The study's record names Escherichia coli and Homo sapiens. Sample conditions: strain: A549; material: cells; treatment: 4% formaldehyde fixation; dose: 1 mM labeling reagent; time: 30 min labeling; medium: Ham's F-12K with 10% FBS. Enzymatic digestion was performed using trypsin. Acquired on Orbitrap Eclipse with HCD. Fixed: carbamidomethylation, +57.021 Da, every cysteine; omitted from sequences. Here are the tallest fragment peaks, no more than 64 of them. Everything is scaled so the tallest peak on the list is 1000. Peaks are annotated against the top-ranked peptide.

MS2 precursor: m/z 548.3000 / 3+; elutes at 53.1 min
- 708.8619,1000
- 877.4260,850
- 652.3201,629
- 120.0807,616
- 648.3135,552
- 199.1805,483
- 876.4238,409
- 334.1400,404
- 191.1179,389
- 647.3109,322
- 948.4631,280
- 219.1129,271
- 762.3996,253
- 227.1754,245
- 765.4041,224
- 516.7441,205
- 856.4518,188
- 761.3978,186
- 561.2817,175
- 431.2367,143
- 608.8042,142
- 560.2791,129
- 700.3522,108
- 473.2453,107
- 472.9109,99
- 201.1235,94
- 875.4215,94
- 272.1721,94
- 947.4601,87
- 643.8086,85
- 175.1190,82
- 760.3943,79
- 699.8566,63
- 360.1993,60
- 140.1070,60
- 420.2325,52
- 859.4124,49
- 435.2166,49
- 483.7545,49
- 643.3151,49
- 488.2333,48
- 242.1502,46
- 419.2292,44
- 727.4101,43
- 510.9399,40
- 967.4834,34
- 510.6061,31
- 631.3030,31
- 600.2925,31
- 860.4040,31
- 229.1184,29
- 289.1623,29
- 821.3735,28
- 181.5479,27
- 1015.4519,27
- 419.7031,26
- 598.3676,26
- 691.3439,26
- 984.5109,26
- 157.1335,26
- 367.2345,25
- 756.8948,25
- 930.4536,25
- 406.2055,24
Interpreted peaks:
y_1	175.1190
a_2	199.1805
b_2	227.1754
y_2	272.1721
y_6(2+)	419.7031
y_10(3+)	435.2166
y_11(3+)	472.9109
y_11(3+) M+1	473.2453
y_7(2+)	488.2333
y_12(3+)	510.6061
y_12(3+) M+1	510.9399
y_8(2+)	516.7441
y_9-NH3(2+)	600.2925
y_9(2+)	608.8042
y_10-H2O(2+)	643.3151
y_10-NH3(2+)	643.8086
y_10(2+)	652.3201
y_11-H2O(2+)	699.8566
y_11-NH3(2+)	700.3522
y_11(2+)	708.8619
y_12-NH3(2+)	756.8948
y_12(2+)	765.4041
y_6-NH3	821.3735
y_8-NH3	1015.4519
Possible identities: {"LLLSK[+56.0262]GHSCYRPR": "fairly high"}
Molecular formula: C72H119N23O19S
Precursor error: +0.5 ppm
Backbone bonds with an ion: 9 of 12
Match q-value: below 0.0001
Protein match: Small ribosomal subunit protein eS6 (RPS6, P62753)